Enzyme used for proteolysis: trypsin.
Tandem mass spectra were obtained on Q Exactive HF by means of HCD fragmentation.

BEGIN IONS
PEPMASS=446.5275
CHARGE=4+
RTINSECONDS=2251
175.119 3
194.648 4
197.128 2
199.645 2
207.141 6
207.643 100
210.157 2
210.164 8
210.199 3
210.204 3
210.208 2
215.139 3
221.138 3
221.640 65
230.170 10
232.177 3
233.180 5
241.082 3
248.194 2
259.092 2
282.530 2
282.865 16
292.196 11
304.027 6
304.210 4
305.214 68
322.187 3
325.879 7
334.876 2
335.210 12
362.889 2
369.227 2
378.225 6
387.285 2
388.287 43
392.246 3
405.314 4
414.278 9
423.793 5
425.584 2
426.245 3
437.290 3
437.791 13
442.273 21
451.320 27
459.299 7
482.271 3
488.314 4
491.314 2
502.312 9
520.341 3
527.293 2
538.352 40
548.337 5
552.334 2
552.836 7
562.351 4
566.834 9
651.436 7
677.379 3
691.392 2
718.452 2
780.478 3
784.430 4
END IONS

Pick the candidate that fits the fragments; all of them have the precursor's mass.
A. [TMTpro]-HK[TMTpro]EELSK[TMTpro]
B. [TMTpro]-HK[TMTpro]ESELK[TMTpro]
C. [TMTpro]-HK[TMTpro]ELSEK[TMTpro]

(A)
Compare the matched b and y ions: 12 for A, 8 for B and 8 for C.

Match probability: 0.99
Fragment assignments:
m/z 451.320: y1
m/z 538.352: y2
m/z 651.436: y3
m/z 780.478: y4
m/z 442.273: b1
m/z 221.640: b1^2
m/z 437.791: b2^2
m/z 292.196: b2^3
m/z 502.312: b3^2
m/z 335.210: b3^3
m/z 566.834: b4^2
m/z 378.225: b4^3
m/z 520.341: y2-H2O
m/z 414.278: a1
m/z 691.392: K[TMTpro]EE internal
m/z 305.214: tag ion